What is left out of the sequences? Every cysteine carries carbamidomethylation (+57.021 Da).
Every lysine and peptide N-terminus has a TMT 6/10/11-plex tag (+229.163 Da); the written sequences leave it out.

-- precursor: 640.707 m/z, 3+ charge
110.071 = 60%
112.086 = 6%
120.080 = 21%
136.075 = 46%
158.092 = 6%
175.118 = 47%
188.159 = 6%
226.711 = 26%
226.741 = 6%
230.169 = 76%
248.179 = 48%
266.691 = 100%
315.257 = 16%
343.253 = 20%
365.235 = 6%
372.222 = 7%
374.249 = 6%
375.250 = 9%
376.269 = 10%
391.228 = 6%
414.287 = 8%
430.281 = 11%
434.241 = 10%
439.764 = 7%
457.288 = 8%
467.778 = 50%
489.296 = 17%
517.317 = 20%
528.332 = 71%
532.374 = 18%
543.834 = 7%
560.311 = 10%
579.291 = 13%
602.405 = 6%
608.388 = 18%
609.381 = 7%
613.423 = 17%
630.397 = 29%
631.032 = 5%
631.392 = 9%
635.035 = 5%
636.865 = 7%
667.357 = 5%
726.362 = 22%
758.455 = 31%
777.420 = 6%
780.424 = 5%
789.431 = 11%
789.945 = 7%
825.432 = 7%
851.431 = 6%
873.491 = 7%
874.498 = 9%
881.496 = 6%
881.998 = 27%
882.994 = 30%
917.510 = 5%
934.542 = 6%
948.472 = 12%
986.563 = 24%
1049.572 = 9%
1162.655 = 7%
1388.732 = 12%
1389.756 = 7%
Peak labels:
175.118: y1 +R
532.374: y2 +K
266.691: y2(2+)
934.542: y6
467.778: y6(2+)
1049.572: y7 +D
1162.655: y8 +I
789.431: y12(2+)
343.253: b1 +L
430.281: b2 +S
517.317: b3 +S
630.397: b4 +L
758.455: b5 +Q
986.563: b7 +ID
1388.732: b11
873.491: b12(2+) +K
158.092: y1-17
917.510: y6-17
780.424: y12-18(2+)
315.257: a1
602.405: a4
635.035: parent-17(3+)
112.086: imm(R-17)
230.169: whole tag
631.392: b4+i
789.945: y12(2+)+i
1389.756: b11+i
Peptide: LSSLQIDSSIDKR
Probability: 0.99
Other contenders: none found
Mods: only the fixed ones; Calculated mass: 1919.1093 Da; Matched intensity: 48%; Observed mass: 1919.099 Da; Order not shown by the fragments: S8-D11

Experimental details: The analysed material came from Arabidopsis thaliana. The sample: material: whole seedlings. Protein digestion was performed with trypsin. Tandem mass spectra were obtained on Q Exactive by means of HCD fragmentation.